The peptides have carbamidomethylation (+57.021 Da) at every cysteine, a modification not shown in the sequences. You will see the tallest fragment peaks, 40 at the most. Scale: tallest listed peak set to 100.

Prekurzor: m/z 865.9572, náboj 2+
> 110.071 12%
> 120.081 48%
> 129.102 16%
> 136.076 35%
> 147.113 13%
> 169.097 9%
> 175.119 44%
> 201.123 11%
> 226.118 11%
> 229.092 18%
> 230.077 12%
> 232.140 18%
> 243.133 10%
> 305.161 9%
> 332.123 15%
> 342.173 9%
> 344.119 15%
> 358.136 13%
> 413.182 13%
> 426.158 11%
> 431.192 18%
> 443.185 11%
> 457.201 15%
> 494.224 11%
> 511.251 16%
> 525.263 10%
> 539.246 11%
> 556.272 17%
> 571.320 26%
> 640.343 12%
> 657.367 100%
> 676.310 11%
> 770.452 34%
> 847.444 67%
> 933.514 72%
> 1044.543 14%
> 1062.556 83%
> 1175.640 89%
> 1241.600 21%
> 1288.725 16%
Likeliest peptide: VDNNLLEYLPNTIGR, probability 0.99
Modified residues: none
Error: -0.0 ppm
Measured neutral mass: 1729.900 Da
Order taken from the database: V1-N4, P10-I13
Fragment ions: immonium Y at 136.076, y1 at 175.119, int NN at 229.092, int DN at 230.077, y2 at 232.140, int LE at 243.133, int DNN at 344.119, b4-NH3 at 426.158, b4 at 443.185, int DNNL at 457.201, b5-NH3 at 539.246, b5 at 556.272, y6-NH3 at 640.343, y6 at 657.367, y7 at 770.452, y8 at 933.514, y9-H2O at 1044.543, y9 at 1062.556, y10 at 1175.640, y11 at 1288.725

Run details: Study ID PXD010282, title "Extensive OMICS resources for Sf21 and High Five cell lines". Species listed for the study: Spodoptera frugiperda and Trichoplusia ni. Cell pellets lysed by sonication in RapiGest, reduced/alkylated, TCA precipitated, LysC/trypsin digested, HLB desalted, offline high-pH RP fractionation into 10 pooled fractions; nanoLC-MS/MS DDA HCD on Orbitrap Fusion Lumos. Peptides were produced with trypsin as the protease. The peak lists were processed by MaxQuant, which moves fragments of known charge to their 1+ m/z.